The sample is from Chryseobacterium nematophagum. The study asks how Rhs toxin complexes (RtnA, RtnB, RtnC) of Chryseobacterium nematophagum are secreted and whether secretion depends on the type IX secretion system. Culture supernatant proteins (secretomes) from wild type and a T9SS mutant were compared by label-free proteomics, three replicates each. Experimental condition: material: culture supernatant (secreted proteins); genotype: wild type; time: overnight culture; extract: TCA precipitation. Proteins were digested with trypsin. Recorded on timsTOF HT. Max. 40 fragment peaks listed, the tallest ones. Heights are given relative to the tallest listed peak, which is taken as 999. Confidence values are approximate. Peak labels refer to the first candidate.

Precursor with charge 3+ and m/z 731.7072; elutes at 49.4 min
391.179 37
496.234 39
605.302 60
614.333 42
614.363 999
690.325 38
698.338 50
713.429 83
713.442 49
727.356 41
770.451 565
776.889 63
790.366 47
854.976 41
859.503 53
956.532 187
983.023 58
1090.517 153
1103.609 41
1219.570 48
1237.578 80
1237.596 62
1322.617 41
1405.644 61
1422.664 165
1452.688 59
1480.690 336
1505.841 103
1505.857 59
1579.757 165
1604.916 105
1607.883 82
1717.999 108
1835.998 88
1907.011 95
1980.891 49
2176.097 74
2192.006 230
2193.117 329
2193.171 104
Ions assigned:
ion	m/z
y5	614.363
y6 +V	713.429
y7 +G	770.451
y8 +W	956.532
y9 +F	1103.609
y13	1607.883
b9^2+	496.234
b10 +V	1090.517
b11 +F	1237.578
b13 +WG	1480.690
b14 +V	1579.757
b11-18	1219.570
b12-18	1405.644
a13	1452.688
prec	2193.117
int FWG	391.179
Best candidate: N(deam)N(deam)GAQVNKYVFWGVPITQR 0.45; alternatively NN(deam)GAQ(deam)VNKYVFWGVPITQR 0.20; alternatively N(deam)NGAQ(deam)VNKYVFWGVPITQR 0.05; alternatively NN(deam)GAQVN(deam)KYVFWGVPITQR 0.05
Too few site-determining ions to place the modification firmly.
Neutral mass: 2192.100 Da